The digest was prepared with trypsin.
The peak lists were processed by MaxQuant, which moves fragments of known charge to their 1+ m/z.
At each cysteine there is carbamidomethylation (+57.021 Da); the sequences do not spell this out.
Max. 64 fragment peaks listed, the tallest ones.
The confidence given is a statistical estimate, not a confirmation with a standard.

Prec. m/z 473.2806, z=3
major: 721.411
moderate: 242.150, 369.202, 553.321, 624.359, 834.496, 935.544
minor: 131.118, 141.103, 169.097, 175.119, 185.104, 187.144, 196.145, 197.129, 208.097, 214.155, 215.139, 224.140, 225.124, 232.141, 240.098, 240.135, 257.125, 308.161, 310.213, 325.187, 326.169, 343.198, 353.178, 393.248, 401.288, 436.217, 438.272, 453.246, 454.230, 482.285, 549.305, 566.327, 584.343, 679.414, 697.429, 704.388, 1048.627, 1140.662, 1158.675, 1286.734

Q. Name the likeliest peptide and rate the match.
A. IQQLTLPAAIHGR
Probability: 99%

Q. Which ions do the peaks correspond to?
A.
int PA-CO 141.103
int PA 169.097
y1+ 175.119
y3++ 185.104
int LT-CO 187.144
int LT-H2O 197.129
a2+ 214.155
int LT 215.139
b2-H2O+ 224.140
b2-NH3+ 225.124
y2+ 232.141
int PAA 240.135
b2+ 242.150
int QQ 257.125
int QLT-H2O 325.187
int QLT 343.198
y3+ 369.202
y4+ 482.285
y5+ 553.321
b5-H2O+ 566.327
b5+ 584.343
y6+ 624.359
b6-H2O+ 679.414
b6+ 697.429
y7-NH3+ 704.388
y7+ 721.411
y8+ 834.496
y9+ 935.544
y10+ 1048.627
y11-H2O+ 1158.675
y12-H2O+ 1286.734

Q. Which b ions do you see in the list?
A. b2, b5 and b6.

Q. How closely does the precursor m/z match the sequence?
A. Theoretical m/z = 473.2807, thus error = -0.1 ppm.

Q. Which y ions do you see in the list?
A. y1, y2, y3, y4, y5, y6, y7, y8, y9 and y10.